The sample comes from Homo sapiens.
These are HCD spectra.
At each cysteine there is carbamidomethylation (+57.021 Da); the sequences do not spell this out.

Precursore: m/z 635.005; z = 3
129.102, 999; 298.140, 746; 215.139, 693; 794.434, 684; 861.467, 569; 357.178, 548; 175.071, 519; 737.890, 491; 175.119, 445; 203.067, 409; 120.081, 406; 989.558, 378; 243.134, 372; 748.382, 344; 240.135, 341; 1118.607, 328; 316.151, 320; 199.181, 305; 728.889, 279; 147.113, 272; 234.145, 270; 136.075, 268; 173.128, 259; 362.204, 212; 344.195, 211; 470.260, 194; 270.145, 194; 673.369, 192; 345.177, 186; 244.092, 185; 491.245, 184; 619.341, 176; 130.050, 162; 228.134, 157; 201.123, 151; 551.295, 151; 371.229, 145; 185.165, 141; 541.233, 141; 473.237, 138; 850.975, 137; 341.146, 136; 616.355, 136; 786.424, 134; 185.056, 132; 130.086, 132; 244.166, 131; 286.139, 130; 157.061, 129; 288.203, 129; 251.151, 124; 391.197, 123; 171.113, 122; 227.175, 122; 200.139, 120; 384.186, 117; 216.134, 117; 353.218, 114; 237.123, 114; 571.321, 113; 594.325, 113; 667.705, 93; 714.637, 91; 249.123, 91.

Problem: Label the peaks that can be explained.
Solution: y1 +K (147.113), y2 +S (234.145), y3 +Q (362.204), y4 +E (491.245), y5 +K (619.341), y6 +E (748.382), y7 +I (861.467), y8 +K (989.558), y9 +E (1118.607), y11^2 +NL (673.369), y12^2 +E (737.890), y13^2 +L (794.434), y14^2 +L (850.975), b2 +DS (203.067), b3 +L (316.151), y1-H2O (129.102), y1-NH3 (130.086), y2-H2O (216.134), y3-H2O (344.195), y3-NH3 (345.177), y4-H2O (473.237), y4-H2O^2 (237.123), y9-NH3^2 (551.295), y12-H2O^2 (728.889), b2-H2O (185.056), b3-H2O (298.140), a2 (175.071), int(SL-CO) (173.128), int(LL-CO) (199.181), int(NL-CO) (200.139), int(SL) (201.123), int(LE-CO) (215.139), int(LL) (227.175), int(NL) (228.134), int(LE) (243.134), int(EN) (244.092), int(LEK-H2O) (353.218), int(LEN) (357.178), int(LEK) (371.229), int(LLEN) (470.260)

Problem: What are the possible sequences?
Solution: DSLLENLEKIEKEQSK, very high

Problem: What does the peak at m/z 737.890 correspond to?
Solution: The peak at m/z 737.890 is y12^2: the last 12 residues (ENLEKIEKEQSK), charge 2+.

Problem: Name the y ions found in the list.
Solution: y1, y2, y3, y4, y5, y6, y7, y8, y9, y11, y12, y13 and y14.

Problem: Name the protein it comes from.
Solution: Heterogeneous nuclear ribonucleoprotein C-like 1 (HNRNPCL1, O60812), residues 195 to 210; number of other genes with the same peptide: 2.

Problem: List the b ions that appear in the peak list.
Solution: b2 and b3.